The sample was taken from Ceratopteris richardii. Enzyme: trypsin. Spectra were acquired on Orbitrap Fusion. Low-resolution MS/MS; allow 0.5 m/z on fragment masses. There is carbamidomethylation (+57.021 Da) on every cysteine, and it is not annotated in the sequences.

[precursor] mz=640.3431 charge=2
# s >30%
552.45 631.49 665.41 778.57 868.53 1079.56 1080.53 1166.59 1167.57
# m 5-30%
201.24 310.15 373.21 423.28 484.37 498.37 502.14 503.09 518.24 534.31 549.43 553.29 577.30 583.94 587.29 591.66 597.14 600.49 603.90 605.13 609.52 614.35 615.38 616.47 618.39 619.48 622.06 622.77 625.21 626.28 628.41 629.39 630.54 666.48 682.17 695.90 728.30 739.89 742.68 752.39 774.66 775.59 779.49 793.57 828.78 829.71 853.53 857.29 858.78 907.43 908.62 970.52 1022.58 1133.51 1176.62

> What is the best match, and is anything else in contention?
ISGDELIELYK
Assignment confidence: firm

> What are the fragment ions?
310.15,y2
423.28,y3
552.45,y4
665.41,y5
778.57,y6
907.43,y7
1022.58,y8
1079.56,y9
1166.59,y10
583.94,y10(2+)
201.24,b2
373.21,b4
502.14,b5
615.38,b6
728.30,b7
857.29,b8
970.52,b9
1133.51,b10
534.31,y4-H2O
484.37,b5-H2O
597.14,b6-H2O
587.29,a6
631.49,p-H2O(2+)
553.29,y4 M+1
616.47,b6 M+1
666.48,y5 M+1
779.49,y6 M+1
908.62,y7 M+1
1080.53,y9 M+1
1167.57,y10 M+1

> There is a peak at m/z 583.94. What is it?
m/z 583.94 corresponds to y10(2+), i.e. the last 10 residues (SGDELIELYK), charge 2+.

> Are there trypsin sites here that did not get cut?
No missed cleavages.